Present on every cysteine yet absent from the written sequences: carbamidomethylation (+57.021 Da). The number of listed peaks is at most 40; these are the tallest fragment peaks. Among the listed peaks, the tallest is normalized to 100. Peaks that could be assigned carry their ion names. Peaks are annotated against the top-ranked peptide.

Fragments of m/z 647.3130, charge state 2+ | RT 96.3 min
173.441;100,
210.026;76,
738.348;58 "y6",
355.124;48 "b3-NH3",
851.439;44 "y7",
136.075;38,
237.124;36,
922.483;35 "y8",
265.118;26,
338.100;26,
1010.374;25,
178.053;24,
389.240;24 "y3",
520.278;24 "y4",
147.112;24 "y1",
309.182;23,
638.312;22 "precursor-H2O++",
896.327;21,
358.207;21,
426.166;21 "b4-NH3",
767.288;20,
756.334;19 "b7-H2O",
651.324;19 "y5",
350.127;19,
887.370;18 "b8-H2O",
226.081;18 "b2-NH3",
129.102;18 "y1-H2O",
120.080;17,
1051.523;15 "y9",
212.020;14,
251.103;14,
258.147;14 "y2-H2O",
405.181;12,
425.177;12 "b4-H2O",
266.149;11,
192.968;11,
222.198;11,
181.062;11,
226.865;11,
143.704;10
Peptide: QNEALSMMLEK
Estimated confidence: confident, 99%
Lower-ranked matches: none found
Elemental formula: C53H92N14O19S2 | Precursor error: +0.8 ppm | Backbone bonds with an ion: 8 of 10 | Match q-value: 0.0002 | Species: Mus musculus | Order taken from the database: Q1-N2, L9-E10

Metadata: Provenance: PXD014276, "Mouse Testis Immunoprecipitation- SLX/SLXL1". The analysed material came from Mus musculus. The digesting enzyme was trypsin. Fragmentation: HCD.